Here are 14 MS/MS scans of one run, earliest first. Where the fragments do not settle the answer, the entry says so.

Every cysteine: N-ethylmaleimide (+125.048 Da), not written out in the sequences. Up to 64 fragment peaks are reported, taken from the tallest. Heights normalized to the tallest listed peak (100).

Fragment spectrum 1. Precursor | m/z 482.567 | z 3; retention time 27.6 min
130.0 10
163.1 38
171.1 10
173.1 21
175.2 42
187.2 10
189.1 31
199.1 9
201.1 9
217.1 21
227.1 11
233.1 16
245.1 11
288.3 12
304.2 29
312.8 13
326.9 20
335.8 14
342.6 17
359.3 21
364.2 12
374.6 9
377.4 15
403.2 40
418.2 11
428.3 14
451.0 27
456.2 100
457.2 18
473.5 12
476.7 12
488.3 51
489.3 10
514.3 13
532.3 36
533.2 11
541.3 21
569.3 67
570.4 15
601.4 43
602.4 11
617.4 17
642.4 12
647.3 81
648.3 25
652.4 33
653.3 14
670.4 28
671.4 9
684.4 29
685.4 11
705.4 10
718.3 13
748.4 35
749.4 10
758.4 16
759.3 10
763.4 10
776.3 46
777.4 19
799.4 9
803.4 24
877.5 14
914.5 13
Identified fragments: y1 at 175.2, y2 at 304.2, y3 at 403.2, y4 at 532.3, y5 at 647.3, y6 at 776.3, y7 at 877.5, b1 at 199.1, b4 at 456.2, b5 at 569.3, b6 at 670.4, b6^2 at 335.8, b7 at 799.4, b8 at 914.5, y4-18 at 514.3, b6-18 at 652.4, a1 at 171.1, a4 at 428.3, a5 at 541.3, precursor-18^3 at 476.7, b4 M+1 at 457.2, y4 M+1 at 533.2, b5 M+1 at 570.4, y5 M+1 at 648.3, b6-18 M+1 at 653.3, b6 M+1 at 671.4, y6 M+1 at 777.4
Suggested sequence: [Acetyl]-RAGELTEDEVER, moderate, 75%

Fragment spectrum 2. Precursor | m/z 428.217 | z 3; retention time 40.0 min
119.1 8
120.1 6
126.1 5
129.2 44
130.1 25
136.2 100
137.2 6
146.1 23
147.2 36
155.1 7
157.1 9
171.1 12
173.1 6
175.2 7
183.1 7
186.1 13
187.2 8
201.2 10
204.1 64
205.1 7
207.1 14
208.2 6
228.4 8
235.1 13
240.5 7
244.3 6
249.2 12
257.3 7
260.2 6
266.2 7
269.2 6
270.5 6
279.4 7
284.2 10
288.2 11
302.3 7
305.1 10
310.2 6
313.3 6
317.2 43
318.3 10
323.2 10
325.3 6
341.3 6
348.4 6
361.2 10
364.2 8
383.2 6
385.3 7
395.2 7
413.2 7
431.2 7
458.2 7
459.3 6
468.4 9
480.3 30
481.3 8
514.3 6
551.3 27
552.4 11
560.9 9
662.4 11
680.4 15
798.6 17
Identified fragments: y1 at 147.2, y2 at 204.1, y3 at 317.2, y4 at 480.3, y5 at 551.3, y6 at 680.4, b3 at 431.2, y1-18 at 129.2, y2-18 at 186.1, y6-18 at 662.4, b2-18 at 284.2, b3-18 at 413.2, b4-18 at 514.3, a1 at 146.1, imm(Y) at 136.2, y4 M+1 at 481.3, y5 M+1 at 552.4
Suggested sequence: [Delta:H(2)C(2)]-M[Oxidation]KETAEAYLGK, high, 90%

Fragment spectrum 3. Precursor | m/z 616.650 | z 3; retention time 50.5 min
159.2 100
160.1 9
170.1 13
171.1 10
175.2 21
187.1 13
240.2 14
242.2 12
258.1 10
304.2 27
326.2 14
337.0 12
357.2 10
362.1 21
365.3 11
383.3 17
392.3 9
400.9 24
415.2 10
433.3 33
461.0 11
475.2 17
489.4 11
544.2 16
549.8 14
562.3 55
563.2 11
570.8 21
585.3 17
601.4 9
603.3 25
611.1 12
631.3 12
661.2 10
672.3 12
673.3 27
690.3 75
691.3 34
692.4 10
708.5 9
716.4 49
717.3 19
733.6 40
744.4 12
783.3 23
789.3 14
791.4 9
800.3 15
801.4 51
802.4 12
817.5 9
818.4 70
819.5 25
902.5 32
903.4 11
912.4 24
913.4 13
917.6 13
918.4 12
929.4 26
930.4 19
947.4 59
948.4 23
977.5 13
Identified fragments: y4 at 433.3, y7 at 791.4, y8^2 at 461.0, y9 at 977.5, y10^2 at 570.8, y13^2 at 733.6, b3 at 383.3, b14^2 at 801.4, y4-18 at 415.2, b3-18 at 365.3, y9^2 or y13^3 at 489.4, b6 or b12^2 at 708.5
Suggested sequence: [Acetyl]-KLVPLDYGEDDKNATK, high, 85%
Elemental formula: C81H130N20O29

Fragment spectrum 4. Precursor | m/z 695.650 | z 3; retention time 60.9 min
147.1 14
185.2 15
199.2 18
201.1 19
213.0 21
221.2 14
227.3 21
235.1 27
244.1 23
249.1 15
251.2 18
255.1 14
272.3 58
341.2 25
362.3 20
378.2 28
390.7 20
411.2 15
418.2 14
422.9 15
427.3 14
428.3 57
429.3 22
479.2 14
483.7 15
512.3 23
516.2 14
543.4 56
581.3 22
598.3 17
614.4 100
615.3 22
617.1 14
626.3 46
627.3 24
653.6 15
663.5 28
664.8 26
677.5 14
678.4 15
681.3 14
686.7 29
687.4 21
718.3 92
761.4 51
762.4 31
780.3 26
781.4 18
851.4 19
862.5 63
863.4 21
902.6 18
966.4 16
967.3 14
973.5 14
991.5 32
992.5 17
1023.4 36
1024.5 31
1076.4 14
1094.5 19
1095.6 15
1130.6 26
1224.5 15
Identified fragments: y2 at 272.3, y4 at 428.3, y5 at 543.4, y6 at 614.4, y7 at 761.4, y8 at 862.5, y9 at 991.5, y12^2 at 626.3, b2 at 251.2, b3 at 479.2, y4-17 at 411.2, y18^2 or y9-18 at 973.5, y4 M+1 at 429.3, y6 M+1 at 615.3, y8 M+1 at 863.4, y9 M+1 at 992.5
Suggested sequence: HLCEPGADGSETFADGVPR at M+2, very high, 99%
Elemental formula: C88H131N25O32S

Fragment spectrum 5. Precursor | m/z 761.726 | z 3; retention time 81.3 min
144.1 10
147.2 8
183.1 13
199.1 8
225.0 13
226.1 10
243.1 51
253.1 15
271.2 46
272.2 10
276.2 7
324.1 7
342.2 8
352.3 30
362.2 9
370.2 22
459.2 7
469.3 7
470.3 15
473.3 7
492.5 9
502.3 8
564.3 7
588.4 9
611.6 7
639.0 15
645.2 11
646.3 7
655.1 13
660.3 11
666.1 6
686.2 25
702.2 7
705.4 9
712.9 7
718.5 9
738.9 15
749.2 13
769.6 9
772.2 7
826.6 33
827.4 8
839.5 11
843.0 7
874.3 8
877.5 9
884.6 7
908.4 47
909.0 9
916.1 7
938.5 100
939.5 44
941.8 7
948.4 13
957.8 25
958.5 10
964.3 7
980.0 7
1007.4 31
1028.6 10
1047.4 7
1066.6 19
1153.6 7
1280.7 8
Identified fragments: y4 at 459.2, y5 at 588.4, y6 at 645.2, y9 at 938.5, y10 at 1066.6, y12^2 at 655.1, y15^2 at 826.6, y16^2 at 908.4, y17^2 at 957.8, y17^3 at 639.0, y18^2 at 1007.4, b2 at 271.2, b3 at 370.2, b4 at 469.3, b17^2 at 941.8, y17-18^2 at 948.4, y19-18^2 at 1047.4, b2-18 at 253.1, b3-18 at 352.3, b15-18^2 at 839.5, a1 at 144.1, a2 at 243.1, a3 at 342.2, y9 M+1 at 939.5
Suggested sequence: [Acetyl]-EVVVYLDDNQKPPVGEGLNR, moderate, 80%

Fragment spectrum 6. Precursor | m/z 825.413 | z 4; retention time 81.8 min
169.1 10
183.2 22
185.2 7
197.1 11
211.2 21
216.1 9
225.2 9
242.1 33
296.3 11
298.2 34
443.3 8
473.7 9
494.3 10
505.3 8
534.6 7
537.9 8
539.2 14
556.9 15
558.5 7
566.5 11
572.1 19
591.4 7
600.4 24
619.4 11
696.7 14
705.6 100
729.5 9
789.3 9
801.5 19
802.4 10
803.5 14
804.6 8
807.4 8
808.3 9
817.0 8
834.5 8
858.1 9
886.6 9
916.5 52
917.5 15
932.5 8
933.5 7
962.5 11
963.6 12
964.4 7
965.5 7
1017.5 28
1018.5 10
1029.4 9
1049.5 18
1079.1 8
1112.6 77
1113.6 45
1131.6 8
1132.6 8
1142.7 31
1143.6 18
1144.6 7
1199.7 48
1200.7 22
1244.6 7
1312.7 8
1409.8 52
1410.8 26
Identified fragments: y4 at 505.3, y5 at 619.4, y7 at 803.5, y8 at 932.5, y10 at 1142.7, y10^2 at 572.1, b8^2 at 473.7, b9 at 1017.5, b10^2 at 537.9, b11 at 1131.6, b11^2 at 566.5, b12 at 1244.6, b15^2 at 801.5, b15^3 at 534.6, b16^2 at 858.1, b17^2 at 886.6, b17^3 at 591.4, b20^2 at 1029.4, b21^2 at 1079.1, b19-18^2 at 963.6, y7 M+1 at 804.6, b9 M+1 at 1018.5, y10 M+1 at 1143.6
Suggested sequence: [Acetyl]-HTHVQDGEAGGITQQIGATNVPLEAINEQTK, low, 60%

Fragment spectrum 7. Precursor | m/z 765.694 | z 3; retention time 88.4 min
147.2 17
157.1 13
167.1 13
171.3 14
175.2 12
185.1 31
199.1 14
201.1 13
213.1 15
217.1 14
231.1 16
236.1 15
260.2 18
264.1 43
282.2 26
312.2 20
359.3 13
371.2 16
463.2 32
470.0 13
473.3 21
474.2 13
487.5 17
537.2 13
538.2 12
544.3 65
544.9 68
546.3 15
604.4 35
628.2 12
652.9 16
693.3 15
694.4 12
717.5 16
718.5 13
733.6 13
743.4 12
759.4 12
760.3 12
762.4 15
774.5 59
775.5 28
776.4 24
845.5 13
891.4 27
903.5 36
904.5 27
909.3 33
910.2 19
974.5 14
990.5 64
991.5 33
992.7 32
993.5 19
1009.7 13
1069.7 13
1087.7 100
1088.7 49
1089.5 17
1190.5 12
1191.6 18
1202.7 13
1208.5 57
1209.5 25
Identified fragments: y1 at 147.2, y2 at 260.2, y3 at 359.3, y4 at 473.3, y5 at 604.4, y6 at 717.5, y7 at 774.5, y8 at 903.5, y9 at 990.5, y10 at 1087.7, y10^2 at 544.3, y11 at 1202.7, b3^2 at 199.1, b6 at 762.4, b10 at 1208.5, b2-18 at 282.2, b7-18 at 845.5, b8-18 at 974.5, b10-18 at 1190.5, b18-18^2 at 1009.7, y7 M+1 at 775.5, y9 M+1 at 991.5, y10 M+1 at 1088.7, b10 M+1 at 1209.5
Suggested sequence: [Acetyl]-EKPSYDTETDPSEGLMNVLK, low, 60%

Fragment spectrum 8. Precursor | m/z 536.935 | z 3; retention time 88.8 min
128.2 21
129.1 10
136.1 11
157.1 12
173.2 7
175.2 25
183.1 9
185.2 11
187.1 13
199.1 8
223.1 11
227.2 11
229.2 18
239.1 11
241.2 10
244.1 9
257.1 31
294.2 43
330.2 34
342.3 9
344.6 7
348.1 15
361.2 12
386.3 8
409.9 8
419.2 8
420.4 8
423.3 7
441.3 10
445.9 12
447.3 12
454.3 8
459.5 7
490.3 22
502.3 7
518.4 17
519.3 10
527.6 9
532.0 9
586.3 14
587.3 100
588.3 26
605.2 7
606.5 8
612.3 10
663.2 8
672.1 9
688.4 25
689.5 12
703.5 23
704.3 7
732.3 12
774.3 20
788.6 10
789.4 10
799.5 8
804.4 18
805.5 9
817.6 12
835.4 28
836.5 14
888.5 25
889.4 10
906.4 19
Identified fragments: y1 at 175.2, y3 at 361.2, y4 at 490.3, y5 at 587.3, y5^2 at 294.2, y6 at 688.4, y6^2 at 344.6, y7 at 835.4, y8 at 906.4, b2 at 257.1, b4 at 441.3, b6 at 703.5, b7 at 774.3, y1-18 at 157.1, b2-18 at 239.1, b4-18 at 423.3, b5-18 at 586.3, a2 at 229.2, imm(Y) at 136.1, y5 M+1 at 588.3, y6 M+1 at 689.5, b6 M+1 at 704.3, y7 M+1 at 836.5
Suggested sequence: [Acetyl]-ITPSYVAFTPEGER, high, 85%
Elemental formula: C73H109N17O24

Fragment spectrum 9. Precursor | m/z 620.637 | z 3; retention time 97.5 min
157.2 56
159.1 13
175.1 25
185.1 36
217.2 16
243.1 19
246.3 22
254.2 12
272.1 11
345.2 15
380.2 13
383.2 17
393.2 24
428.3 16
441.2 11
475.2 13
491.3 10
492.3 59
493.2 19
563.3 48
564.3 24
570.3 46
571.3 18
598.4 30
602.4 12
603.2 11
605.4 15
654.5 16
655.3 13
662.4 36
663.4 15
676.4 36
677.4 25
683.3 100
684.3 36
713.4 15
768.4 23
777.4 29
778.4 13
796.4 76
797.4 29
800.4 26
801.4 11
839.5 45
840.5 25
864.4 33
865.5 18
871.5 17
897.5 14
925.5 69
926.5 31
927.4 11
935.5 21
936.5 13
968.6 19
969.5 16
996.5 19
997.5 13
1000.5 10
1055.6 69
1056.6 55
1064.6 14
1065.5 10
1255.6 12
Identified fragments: y1 at 175.1, y2 at 246.3, y3 at 345.2, y4 at 492.3, y5 at 605.4, y6 at 662.4, y7 at 777.4, y8 at 864.4, y9 at 935.5, y10 at 1064.6, b3 at 441.2, b4 at 570.3, b5 at 683.3, b6 at 796.4, b7 at 925.5, b8 at 996.5, b11 at 1255.6, y1-18 at 157.2, y4-17 at 475.2, a6 at 768.4, a7 at 897.5, y4 M+1 at 493.2, b4 M+1 at 571.3, y6 M+1 at 663.4, b5 M+1 at 684.3, b6 M+1 at 797.4, y8 M+1 at 865.5, b7 M+1 at 926.5, y9 M+1 at 936.5, b8 M+1 at 997.5
Suggested sequence: RFDEILEASDGIM[Oxidation]VAR with a sodium ion in place of a proton (+21.982 Da); the site is not settled, high, 90%

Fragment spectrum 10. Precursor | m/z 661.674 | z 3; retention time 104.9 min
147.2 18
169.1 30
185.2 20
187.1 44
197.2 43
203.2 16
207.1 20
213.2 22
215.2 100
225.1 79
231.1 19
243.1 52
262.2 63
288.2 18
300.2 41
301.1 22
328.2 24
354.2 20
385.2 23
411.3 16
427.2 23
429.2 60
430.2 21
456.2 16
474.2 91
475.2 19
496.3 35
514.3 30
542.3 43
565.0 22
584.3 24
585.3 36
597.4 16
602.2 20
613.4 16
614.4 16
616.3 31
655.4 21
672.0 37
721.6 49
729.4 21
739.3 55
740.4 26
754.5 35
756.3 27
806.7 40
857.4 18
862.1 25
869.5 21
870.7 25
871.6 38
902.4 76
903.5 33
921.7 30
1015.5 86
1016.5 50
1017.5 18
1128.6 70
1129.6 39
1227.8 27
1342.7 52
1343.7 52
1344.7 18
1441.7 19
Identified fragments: y1 at 147.2, y2 at 262.2, y4 at 474.2, y5 at 602.2, y6 at 739.3, y7 at 902.4, y8 at 1015.5, y9 at 1128.6, y9^2 at 565.0, y10 at 1227.8, y11 at 1342.7, y11^2 at 672.0, y12 at 1441.7, y12^2 at 721.6, y14^2 at 806.7, y16^2 at 921.7, b2 at 243.1, b4 at 429.2, b5 at 542.3, b7 at 756.3, y4-18 at 456.2, y5-18 at 584.3, y5-17 at 585.3, b2-18 at 225.1, b3-18 at 354.2, b4-18 at 411.3, a2 at 215.2, a5 at 514.3, a6 at 613.4, b4 M+1 at 430.2, y4 M+1 at 475.2, y6 M+1 at 740.4, y7 M+1 at 903.5, y8 M+1 at 1016.5, y9 M+1 at 1129.6, y11 M+1 at 1343.7
Suggested sequence: [Acetyl]-VTEGLVDVILYHQPDDK, high, 90%
Elemental formula: C89H139N21O30

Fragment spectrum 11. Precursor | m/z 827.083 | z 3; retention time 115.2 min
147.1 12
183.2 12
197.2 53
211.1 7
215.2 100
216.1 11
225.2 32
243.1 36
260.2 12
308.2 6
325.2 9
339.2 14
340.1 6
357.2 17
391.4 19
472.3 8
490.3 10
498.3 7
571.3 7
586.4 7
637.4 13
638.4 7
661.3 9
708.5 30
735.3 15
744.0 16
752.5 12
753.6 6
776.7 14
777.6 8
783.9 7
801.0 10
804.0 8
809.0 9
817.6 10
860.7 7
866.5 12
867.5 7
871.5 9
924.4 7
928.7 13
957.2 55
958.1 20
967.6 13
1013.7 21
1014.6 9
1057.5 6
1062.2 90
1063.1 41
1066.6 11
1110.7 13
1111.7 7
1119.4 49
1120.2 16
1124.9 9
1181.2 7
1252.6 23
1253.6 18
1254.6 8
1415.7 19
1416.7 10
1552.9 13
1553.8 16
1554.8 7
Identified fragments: y1 at 147.1, y2 at 260.2, y3 at 391.4, y4 at 490.3, y5 at 637.4, y6 at 752.5, y7 at 866.5, y8 at 967.6, y9 at 1066.6, y11 at 1252.6, y12 at 1415.7, y12^2 at 708.5, y13 at 1552.9, y13^2 at 776.7, y16^2 at 928.7, y17^2 at 957.2, y18^2 at 1013.7, y19^2 at 1062.2, y20^2 at 1119.4, b2 at 243.1, b3 at 357.2, b20^2 at 1110.7, y4-18 at 472.3, y6-17 at 735.3, y14-18^2 at 817.6, b2-18 at 225.2, b3-18 at 339.2, a2 at 215.2, y6 M+1 at 753.6, y7 M+1 at 867.5, y11 M+1 at 1253.6, y12 M+1 at 1416.7
Suggested sequence: [Acetyl]-SINPLGGFVHYGEVTNDFVMLK, moderate, 65%

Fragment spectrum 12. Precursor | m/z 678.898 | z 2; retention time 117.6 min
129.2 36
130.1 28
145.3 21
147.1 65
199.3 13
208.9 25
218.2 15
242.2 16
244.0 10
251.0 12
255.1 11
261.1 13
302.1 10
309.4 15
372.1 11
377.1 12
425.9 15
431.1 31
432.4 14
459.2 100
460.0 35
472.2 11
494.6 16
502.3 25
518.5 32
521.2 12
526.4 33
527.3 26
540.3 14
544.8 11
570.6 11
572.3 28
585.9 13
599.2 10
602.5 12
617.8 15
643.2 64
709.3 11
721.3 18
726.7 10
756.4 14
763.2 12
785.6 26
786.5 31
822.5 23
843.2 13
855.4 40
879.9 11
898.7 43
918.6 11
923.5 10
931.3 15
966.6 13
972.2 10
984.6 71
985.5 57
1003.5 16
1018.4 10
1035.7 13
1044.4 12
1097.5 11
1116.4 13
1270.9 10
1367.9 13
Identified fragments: y1 at 147.1, y4 at 502.3, y7 at 785.6, y8 at 898.7, y9 at 1035.7, y9^2 at 518.5, b2 at 208.9, b4 at 459.2, b5 at 572.3, b6 at 643.2, b7 at 756.4, b8 at 855.4, b9 at 984.6, b10 at 1097.5, y1-18 at 129.2, y2-18 at 242.2, b9-18 at 966.6, a4 at 431.1, b4 M+1 at 460.0, b9 M+1 at 985.5
Suggested sequence: EGIHLALVELLK, carrying a sodium ion in place of a proton (+21.982 Da) at an undetermined site, high, 90%

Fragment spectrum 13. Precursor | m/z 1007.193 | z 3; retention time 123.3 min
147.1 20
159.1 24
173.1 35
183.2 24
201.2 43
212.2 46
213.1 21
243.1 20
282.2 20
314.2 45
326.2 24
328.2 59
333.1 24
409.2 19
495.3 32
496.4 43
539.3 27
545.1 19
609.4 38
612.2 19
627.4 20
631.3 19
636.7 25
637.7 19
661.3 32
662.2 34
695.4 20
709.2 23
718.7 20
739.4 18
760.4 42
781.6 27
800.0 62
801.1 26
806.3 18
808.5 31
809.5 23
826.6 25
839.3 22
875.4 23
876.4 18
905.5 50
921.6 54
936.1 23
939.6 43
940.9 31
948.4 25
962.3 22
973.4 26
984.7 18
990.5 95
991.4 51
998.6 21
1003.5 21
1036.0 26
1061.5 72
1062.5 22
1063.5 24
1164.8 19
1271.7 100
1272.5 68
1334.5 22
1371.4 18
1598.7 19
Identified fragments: y1 at 147.1, y2 at 333.1, y5 at 661.3, y6 at 760.4, y7 at 875.4, y8 at 990.5, y9 at 1061.5, y11 at 1271.7, y14 at 1598.7, y14^2 at 800.0, y16^2 at 905.5, y17^2 at 940.9, y18^2 at 984.7, b2 at 201.2, b3 at 314.2, b6 at 627.4, b8 at 826.6, b9 at 939.6, y8-17 at 973.4, b2-18 at 183.2, b4-18 at 409.2, b5-18 at 496.4, b6-18 at 609.4, b9-18 at 921.6, a2 at 173.1, b16-18^2 or b8-18 at 808.5, imm(W) at 159.1, y8 M+1 at 991.4, y9 M+1 at 1062.5, y11 M+1 at 1272.5
Suggested sequence: TVLLSIQALLSAPNPDDPLAN[Deamidated]DVAEQWK, high, 95%
Elemental formula: C135H215N33O45
Taxon: Homo sapiens

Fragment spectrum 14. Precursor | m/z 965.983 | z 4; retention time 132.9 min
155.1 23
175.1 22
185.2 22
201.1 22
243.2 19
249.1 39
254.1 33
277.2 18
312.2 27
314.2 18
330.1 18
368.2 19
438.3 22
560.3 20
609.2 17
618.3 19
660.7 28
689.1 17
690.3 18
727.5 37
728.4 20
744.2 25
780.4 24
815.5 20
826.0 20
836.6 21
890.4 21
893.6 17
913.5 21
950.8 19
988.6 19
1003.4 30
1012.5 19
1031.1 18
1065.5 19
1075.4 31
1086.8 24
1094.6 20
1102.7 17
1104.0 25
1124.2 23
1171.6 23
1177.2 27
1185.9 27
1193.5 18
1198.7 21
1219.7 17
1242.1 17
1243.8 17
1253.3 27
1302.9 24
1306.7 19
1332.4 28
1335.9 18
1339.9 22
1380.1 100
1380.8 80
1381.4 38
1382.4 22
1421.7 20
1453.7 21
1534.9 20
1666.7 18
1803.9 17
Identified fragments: y1 at 175.1, y2 at 312.2, y5 at 689.1, y6 at 836.6, y8 at 1193.5, y9 at 1306.7, y10 at 1421.7, y11 at 1534.9, y19^2 at 1253.3, y20^2 at 1302.9, y22^2 at 1380.1, b2 at 277.2, b6 at 690.3, b8 at 890.4, b9 at 1003.4, b10 at 1102.7, b5-17 at 560.3, a2 at 249.1, a11 at 1171.6
Suggested sequence: YIDQGIAELVPGVLFVDEVHMLDIECFTYLHR at M+1, high, 90%
Elemental formula: C178H267N41O51S2
Taxon: Homo sapiens

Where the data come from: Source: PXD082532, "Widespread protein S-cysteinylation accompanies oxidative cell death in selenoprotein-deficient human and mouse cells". The study covers Homo sapiens and Mus musculus. The study asks whether disrupting selenocysteine metabolism upstream of GPX4 drives oxidative cell death, measuring protein S-cysteinylation. PSTK-knockout human HT-1080 cells and Txnrd1-knockout mouse Pfa1 cells were treated with or without buthionine sulfoximine to deplete glutathione, in the presence of liproxstatin-1, and cysteinylated, NEM-capped and unmodified cysteines were quantified in the same run. The sample: extract: in-gel tryptic digest. Digestion: trypsin. Instrument: Orbitrap Fusion Lumos; fragmentation: HCD. Fragments were measured at unit resolution, so match them within 0.5 m/z.